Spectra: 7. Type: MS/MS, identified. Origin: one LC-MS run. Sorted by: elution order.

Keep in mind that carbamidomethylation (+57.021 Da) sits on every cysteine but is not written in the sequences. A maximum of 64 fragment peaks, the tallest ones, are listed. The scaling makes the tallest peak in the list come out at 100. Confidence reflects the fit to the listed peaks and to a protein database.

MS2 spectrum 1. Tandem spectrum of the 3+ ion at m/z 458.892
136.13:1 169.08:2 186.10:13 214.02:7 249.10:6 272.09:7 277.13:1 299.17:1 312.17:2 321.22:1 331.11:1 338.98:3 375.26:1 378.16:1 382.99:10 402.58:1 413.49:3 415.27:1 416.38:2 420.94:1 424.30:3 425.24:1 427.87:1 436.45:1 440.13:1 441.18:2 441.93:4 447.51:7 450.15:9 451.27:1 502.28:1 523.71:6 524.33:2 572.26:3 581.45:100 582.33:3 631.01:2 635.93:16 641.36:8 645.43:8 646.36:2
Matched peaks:
mz,ion
523.71,y9++
581.45,y10++
631.01,y11++
214.02,b2
641.36,y5-NH3
186.10,a2
Match: NVDGYAPPREEK (0.90)
Backbone bonds with an ion: 3 of 11
Protein match: tRNA pseudouridine synthase A, putative (Tb10.70.0780, Q38AZ7)
Residues: 99-110

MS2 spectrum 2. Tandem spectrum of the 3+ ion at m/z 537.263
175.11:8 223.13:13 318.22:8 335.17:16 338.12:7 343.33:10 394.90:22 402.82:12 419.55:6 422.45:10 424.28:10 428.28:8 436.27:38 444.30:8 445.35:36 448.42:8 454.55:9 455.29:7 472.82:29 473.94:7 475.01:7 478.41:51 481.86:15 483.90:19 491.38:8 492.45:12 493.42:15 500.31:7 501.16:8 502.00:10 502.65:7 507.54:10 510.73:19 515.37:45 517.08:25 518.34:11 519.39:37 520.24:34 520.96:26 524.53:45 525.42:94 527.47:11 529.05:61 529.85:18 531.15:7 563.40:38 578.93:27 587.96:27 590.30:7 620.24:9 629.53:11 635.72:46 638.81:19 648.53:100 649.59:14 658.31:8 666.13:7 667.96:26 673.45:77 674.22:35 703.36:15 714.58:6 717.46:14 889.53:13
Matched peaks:
mz,ion
175.11,y1
335.17,y2
436.27,y3
648.53,y5
454.55,y8++
510.73,y9++
590.30,b5
703.36,b6
402.82,b7++
481.86,b9++
587.96,b11++
638.81,b12++
518.34,y4-NH3
472.82,b9-H2O++
578.93,b11-H2O++
629.53,b12-H2O++
649.59,y5 iso1
Match: RDCTGLTGTLVTCR (0.99)
Backbone bonds with an ion: 7 of 13
Protein match: Uncharacterized protein (Tb10.61.3115, Q388L8)
Residues: 49-62

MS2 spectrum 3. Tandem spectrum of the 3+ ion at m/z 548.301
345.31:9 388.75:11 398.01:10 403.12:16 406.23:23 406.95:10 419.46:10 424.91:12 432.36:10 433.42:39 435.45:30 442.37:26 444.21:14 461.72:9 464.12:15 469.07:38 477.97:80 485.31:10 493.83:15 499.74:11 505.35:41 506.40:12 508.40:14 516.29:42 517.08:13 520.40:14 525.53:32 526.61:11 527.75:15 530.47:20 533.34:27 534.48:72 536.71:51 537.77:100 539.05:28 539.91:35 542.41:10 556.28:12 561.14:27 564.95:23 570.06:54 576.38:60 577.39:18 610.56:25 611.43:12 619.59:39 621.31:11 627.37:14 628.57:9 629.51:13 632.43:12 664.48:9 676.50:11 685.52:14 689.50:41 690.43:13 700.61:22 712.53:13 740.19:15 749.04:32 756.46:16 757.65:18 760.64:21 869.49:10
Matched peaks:
mz,ion
406.23,y3
505.35,y4
576.38,y5
689.50,y6
406.95,b7++
442.37,b8++
477.97,b9++
534.48,b10++
570.06,b11++
619.59,b12++
749.04,b14++
433.42,b8-H2O++
525.53,b10-H2O++
506.40,y4 iso1
577.39,y5 iso1
690.43,y6 iso1
Match: QERPITSAALAVMQK (0.99)
Backbone bonds with an ion: 7 of 14
Protein match: Uncharacterized protein (Tb11.01.2340, Q383M2)
Residues: 229-243

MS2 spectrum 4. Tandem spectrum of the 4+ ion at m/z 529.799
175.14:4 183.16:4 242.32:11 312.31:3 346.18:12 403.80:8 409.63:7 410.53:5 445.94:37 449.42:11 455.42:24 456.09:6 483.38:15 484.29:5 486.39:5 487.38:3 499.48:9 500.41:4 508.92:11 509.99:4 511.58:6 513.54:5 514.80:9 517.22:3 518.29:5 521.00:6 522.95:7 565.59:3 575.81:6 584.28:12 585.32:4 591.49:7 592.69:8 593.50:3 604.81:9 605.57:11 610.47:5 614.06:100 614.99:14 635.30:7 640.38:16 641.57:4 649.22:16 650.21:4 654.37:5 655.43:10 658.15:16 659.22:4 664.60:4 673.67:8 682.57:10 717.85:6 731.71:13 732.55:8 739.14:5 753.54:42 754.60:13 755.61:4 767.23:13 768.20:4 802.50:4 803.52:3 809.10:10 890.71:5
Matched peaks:
mz,ion
175.14,y1
346.18,y3
483.38,y4
242.32,y4++
584.28,y5
655.43,y6
802.50,y7
508.92,y9++
614.06,y11++
682.57,y12++
455.42,y12+++
739.14,y13++
640.38,b6
753.54,b7
445.94,b8++
658.15,b12++
731.71,b13++
767.23,b14++
484.29,y4 iso1
585.32,y5 iso1
641.57,b6 iso1
754.60,b7 iso1
Match: RGEALLIHPLTLFATHGNR (0.99)
Backbone bonds with an ion: 10 of 18
Protein match: Phytanoyl-CoA dioxygenase (Tb09.160.5320, Q38EL9)
Residues: 281-299

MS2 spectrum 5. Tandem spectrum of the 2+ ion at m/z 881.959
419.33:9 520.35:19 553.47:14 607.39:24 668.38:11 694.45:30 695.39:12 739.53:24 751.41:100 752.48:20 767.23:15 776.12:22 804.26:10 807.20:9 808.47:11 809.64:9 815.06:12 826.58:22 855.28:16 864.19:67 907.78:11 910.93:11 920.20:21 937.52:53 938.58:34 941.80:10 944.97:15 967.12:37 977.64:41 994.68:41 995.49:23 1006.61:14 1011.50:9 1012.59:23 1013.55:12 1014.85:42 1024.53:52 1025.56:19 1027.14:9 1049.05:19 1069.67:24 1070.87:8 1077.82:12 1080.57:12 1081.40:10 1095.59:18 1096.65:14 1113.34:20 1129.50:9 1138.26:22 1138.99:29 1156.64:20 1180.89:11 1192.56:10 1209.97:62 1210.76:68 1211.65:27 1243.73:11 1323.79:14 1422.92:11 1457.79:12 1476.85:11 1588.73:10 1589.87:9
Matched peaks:
mz,ion
419.33,y3
520.35,y4
607.39,y5
694.45,y6
751.41,y7
937.52,y8
1024.53,y9
1095.59,y10
1210.76,y11
1323.79,y12
1422.92,y13
776.12,y14++
553.47,b5
668.38,b6
739.53,b7
826.58,b8
1012.59,b9
1069.67,b10
1156.64,b11
1243.73,b12
1588.73,b15
808.47,b8-H2O
994.68,b9-H2O
1457.79,b14-H2O
695.39,y6 iso1
752.48,y7 iso1
938.58,y8 iso1
995.49,b9-H2O iso1
1013.55,b9 iso1
1025.56,y9 iso1
1070.87,b10 iso1
1096.65,y10 iso1
1211.65,y11 iso1
1589.87,b15 iso1
Match: LVQVLDASWGSSTMLR (0.99)
Backbone bonds with an ion: 13 of 15
Protein match: Dehydrogenase-like protein (Tb03.27F10.410, Q57WY0)
Residues: 221-236

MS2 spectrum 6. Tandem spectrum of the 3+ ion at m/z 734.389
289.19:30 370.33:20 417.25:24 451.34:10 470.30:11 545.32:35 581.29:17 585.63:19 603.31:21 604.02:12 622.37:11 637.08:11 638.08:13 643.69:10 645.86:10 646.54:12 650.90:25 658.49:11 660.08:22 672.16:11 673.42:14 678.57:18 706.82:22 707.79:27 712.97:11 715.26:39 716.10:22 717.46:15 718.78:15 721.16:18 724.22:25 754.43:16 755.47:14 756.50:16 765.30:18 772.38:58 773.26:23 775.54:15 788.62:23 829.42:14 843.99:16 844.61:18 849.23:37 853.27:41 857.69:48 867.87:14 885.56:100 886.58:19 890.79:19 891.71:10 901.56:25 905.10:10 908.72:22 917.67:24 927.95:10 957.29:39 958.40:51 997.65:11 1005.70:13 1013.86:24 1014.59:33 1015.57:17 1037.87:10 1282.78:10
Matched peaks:
mz,ion
289.19,y2
417.25,y3
545.32,y4
658.49,y5
901.56,y7
451.34,y7++
1014.59,y8
672.16,y11++
715.26,y12++
857.69,y15++
673.42,b7
650.90,b13++
829.42,b16++
470.30,b5-H2O
754.43,b8-H2O
1282.78,b13-H2O
772.38,b15++ or b8
957.29,b18++ or y17++
1015.57,y8 iso1
Match: SSLSINAVSQSILNELQQNR (0.99)
Backbone bonds with an ion: 10 of 19
Protein match: RNA helicase (Tb04.2H8.840, Q583X9)
Residues: 548-567

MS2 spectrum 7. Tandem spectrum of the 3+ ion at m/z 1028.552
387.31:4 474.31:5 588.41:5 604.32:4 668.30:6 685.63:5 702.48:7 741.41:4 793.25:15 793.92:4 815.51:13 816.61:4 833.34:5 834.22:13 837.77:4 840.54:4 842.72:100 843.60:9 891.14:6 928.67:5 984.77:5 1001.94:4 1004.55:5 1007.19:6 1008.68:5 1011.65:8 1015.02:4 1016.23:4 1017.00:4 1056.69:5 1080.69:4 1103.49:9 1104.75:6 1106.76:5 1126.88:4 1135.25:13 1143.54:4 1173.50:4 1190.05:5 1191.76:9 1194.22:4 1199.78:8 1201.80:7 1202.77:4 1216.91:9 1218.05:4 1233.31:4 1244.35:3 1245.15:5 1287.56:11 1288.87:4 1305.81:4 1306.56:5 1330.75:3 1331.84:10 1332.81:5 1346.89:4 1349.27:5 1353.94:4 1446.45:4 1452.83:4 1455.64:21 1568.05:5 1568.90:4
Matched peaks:
mz,ion
387.31,y3
474.31,y4
588.41,y5
702.48,y6
815.51,y7
928.67,y8
1056.69,y9
1143.54,y10
1011.65,b9
1287.56,b11
1135.25,b21++
1191.76,b22++
1305.81,b24++
1349.27,b25++
1455.64,b27++
816.61,y7 iso1
Match: AAWGM(ox)HDLIYLPTITVAASQILNNSLVR (0.90)
Backbone bonds with an ion: 11 of 27
Protein match: Phytanoyl-CoA dioxygenase (Tb09.160.5320, Q38EL9)
Residues: 146-173

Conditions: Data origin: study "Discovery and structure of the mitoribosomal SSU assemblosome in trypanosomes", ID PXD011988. Material from Trypanosoma brucei brucei TREU927 was analysed. Sample conditions: strain: TREU927; material: affinity-purified mitoribosomal small subunit assembly intermediate. Proteins were cut into peptides with trypsin. For these measurements the instrument was LTQ Orbitrap Elite. Low-resolution MS/MS; allow 0.5 m/z on fragment masses.